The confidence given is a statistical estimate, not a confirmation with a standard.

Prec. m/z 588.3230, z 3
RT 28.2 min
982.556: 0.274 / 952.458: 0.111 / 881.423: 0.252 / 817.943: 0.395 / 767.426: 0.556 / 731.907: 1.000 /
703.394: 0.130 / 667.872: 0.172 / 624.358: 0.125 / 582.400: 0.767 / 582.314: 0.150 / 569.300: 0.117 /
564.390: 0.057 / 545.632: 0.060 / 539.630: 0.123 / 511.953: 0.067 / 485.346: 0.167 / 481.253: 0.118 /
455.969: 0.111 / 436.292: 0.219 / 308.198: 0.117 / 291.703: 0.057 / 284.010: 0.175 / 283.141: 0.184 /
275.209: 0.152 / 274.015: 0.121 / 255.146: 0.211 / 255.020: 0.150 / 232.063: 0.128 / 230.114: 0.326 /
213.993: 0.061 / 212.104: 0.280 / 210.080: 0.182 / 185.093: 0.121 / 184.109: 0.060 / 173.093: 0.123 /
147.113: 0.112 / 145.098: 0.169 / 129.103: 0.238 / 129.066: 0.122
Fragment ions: 129.07 (b2), 129.10 (y1-H2O), 145.10 (internal-AT-CO), 147.11 (y1), 173.09 (internal-AT), 212.10 (b3-H2O), 230.11 (b3), 275.21 (y2), 283.14 (b4-H2O), 291.70 (y5 2+), 308.20 (internal-PPI), 436.29 (internal-PPIK), 485.35 (y4), 511.95 (y15 3+), 545.63 (y16 3+), 582.31 (p-H2O 3+), 582.40 (y5), 624.36 (y11 2+), 667.87 (y12 2+), 703.39 (y13 2+), 731.91 (y14 2+), 767.43 (y15 2+), 817.94 (y16 2+), 982.56 (y9)
Proposed peptide: GATAGASHKGDEVPPIKK
Reliability: almost certain
Molecular formula: C76H127N23O25
Calculated monoisotopic mass: 1761.9373 Da
Error: +5.6 ppm
Intensity explained: 74%
Bond coverage: 11 of 17
Organism: Homo sapiens
Precursor neutral mass: 1761.947 Da
Stretches of unproven order: G1-A2, H8-K9, G10-V13, P15-I16

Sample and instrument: The specimen is from Homo sapiens. Enzyme: trypsin. Fragmentation = HCD.